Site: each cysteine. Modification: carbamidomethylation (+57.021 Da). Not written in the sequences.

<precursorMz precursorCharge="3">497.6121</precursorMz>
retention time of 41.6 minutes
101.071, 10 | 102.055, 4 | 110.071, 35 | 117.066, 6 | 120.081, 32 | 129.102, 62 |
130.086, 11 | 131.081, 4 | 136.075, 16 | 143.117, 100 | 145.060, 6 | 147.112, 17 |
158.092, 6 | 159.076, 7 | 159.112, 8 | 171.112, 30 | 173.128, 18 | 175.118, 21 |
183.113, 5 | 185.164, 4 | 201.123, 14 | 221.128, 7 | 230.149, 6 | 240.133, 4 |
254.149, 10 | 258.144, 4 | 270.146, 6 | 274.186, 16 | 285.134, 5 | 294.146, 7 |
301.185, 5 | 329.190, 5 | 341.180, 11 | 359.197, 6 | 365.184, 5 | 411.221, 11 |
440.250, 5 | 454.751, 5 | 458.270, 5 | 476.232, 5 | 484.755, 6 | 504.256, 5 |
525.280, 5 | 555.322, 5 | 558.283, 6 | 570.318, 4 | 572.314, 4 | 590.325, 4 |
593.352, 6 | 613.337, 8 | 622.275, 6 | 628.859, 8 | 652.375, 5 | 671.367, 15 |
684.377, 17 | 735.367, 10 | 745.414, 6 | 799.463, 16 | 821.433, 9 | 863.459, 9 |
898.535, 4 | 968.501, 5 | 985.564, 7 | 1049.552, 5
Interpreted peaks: 101.071: Imm-Q, 102.055: Imm-E, 129.102: y1-H2O, 130.086: y1-NH3, 143.117: a2, 147.112: y1, 171.112: b2, 230.149: y2-CH4SO, 240.133: internal-VAS-H2O, 258.144: internal-VAS, 294.146: y2, 301.185: y3-CH4SO, 365.184: y3, 525.280: y9^2, 555.322: b11-NH3^2, 558.283: y5-CH4SO, 590.325: b12-H2O^2, 622.275: y5, 671.367: y6-CH4SO, 735.367: y6, 799.463: y7-CH4SO, 863.459: y7, 898.535: y8-CH4SO, 985.564: y9-CH4SO, 1049.552: y9
First choice: AVASLSVKLEQAM[+15.9949]K
Conf.: near certain, 99%
PTMs: oxidation on M13
Precursor error: -2.0 ppm
Share of listed intensity explained: 50%
Bonds covered: 8 of 13
From protein: Nucleoprotein TPR (TPR, P12270)
Protein's organism: Homo sapiens
Measured neutral mass: 1489.814 Da

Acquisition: The origin of the sample is Homo sapiens. Recorded for this sample: material: primary fibroblasts; treatment: untreated control; extract: nuclear protein fraction; method: LC-MS/MS Q Exactive, data-dependent, label-free. Peptides were generated by digestion with trypsin. Fragmentation was carried out by HCD.